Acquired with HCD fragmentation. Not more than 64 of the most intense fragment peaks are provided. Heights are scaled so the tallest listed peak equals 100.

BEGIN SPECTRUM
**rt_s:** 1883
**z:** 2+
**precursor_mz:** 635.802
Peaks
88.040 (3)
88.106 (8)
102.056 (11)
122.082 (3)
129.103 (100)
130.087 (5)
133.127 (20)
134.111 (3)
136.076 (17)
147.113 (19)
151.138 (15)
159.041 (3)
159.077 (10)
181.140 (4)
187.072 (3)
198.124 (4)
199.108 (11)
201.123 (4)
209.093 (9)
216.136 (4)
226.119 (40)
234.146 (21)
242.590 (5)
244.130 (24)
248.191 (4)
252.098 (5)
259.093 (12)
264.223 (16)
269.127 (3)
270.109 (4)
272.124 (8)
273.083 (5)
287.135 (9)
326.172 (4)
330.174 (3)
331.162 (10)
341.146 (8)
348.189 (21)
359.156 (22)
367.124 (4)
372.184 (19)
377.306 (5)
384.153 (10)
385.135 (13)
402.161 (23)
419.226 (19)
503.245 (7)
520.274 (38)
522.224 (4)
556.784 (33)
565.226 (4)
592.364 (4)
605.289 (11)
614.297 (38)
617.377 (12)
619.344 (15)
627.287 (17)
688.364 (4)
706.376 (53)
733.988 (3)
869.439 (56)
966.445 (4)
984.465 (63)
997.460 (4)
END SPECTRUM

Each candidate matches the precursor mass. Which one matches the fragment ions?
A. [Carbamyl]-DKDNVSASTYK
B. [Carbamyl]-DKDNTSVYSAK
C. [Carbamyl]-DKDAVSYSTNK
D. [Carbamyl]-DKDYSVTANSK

Answer: D, [Carbamyl]-DKDYSVTANSK.

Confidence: confident, 99%
Annotated peaks:
88.040 → imm(D)
129.103 → y1-H2O
130.087 → y1-NH3
136.076 → imm(Y)
147.113 → y1
159.041 → b1
201.123 → int. VT
216.136 → y2-H2O
234.146 → y2
244.130 → int. KD
269.127 → b2-H2O
270.109 → b2-NH3
287.135 → b2
330.174 → y3-H2O
331.162 → y3-NH3
348.189 → y3
384.153 → b3-H2O
385.135 → b3-NH3
402.161 → b3
419.226 → y4
503.245 → y5-NH3
520.274 → y5
556.784 → y10++
565.226 → b4
619.344 → y6
627.287 → parent-NH3++
688.364 → y7-H2O
706.376 → y7
869.439 → y8
984.465 → y9